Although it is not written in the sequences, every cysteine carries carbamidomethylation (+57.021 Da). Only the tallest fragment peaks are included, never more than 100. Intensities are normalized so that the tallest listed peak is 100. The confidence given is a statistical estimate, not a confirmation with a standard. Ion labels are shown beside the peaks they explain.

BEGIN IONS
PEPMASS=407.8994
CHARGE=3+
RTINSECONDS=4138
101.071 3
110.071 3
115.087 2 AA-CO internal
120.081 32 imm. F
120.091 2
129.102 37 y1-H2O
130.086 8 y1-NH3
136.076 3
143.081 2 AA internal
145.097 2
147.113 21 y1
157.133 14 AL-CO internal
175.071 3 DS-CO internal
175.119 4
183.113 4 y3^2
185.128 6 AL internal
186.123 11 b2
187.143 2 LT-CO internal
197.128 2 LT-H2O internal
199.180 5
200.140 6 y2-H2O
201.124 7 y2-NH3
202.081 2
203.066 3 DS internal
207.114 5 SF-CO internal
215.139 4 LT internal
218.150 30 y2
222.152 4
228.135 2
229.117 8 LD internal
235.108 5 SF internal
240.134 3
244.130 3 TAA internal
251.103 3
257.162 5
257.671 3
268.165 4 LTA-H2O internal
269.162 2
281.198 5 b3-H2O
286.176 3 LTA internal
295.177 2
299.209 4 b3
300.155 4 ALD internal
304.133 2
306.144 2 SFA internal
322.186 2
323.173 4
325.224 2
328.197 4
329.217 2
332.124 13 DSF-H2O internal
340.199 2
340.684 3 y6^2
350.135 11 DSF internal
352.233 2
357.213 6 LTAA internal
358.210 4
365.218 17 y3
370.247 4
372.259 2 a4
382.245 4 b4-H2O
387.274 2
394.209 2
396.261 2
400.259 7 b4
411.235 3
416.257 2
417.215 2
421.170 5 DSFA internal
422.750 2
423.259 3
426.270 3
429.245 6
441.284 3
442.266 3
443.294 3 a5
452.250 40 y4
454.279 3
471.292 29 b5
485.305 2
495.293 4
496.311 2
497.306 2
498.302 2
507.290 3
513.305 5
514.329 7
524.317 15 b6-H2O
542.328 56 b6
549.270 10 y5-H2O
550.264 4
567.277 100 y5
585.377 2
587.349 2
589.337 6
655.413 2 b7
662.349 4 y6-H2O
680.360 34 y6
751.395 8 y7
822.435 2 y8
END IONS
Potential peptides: {"GKLTAALDSFAK": "confident"}
Modifications: none
Theoretical neutral mass: 1220.6765 Da
Precursor mass error: -0.1 ppm

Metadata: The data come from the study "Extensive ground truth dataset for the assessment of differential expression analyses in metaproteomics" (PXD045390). Peptides were produced with trypsin as the protease. Fragmentation was carried out by HCD, with Orbitrap Exploris 480 as the instrument.